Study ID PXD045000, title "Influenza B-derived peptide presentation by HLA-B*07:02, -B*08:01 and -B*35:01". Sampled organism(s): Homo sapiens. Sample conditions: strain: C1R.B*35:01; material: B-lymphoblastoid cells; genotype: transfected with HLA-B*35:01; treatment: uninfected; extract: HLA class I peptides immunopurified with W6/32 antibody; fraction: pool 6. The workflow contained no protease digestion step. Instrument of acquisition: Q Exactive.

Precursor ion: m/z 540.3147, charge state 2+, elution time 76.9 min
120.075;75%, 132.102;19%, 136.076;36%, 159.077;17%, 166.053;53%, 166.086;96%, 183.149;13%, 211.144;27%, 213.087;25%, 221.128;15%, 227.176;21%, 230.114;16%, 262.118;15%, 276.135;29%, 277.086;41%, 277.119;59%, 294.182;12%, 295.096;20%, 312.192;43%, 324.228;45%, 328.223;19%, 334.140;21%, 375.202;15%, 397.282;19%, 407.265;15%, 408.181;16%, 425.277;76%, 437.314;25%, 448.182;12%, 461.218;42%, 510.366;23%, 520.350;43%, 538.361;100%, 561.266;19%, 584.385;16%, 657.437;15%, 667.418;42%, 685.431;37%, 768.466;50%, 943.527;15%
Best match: TPLLLFTQF (prob. 99%)
Mods: none | Formula: C54H82N10O13 | Theoretical neutral mass: 1078.6063 Da | Mass error: +7.9 ppm | Bonds covered: 5 of 8 | From protein: Transmembrane protein 128 (TMEM128, Q5BJH2) | Protein positions: 146-154 | Taxon: Homo sapiens | Observed mass: 1078.615 Da
Marked peaks:
- y(1), 166.086
- b(3), 312.192
- b(4), 425.277
- b(5), 538.361
- b(6), 685.431
- y(2)-H2O, 276.135
- y(2)-NH3, 277.119
- b(3)-H2O, 294.182
- b(4)-H2O, 407.265
- b(5)-H2O, 520.350
- b(6)-H2O, 667.418
- b(7)-H2O, 768.466
- a(4), 397.282
- a(5), 510.366
- a(6), 657.437
- PL-CO internal, 183.149
- PL internal, 211.144
- LL internal, 227.176
- TQ internal, 230.114
- PLL internal, 324.228
- PLLL internal, 437.314
- PLLLF internal, 584.385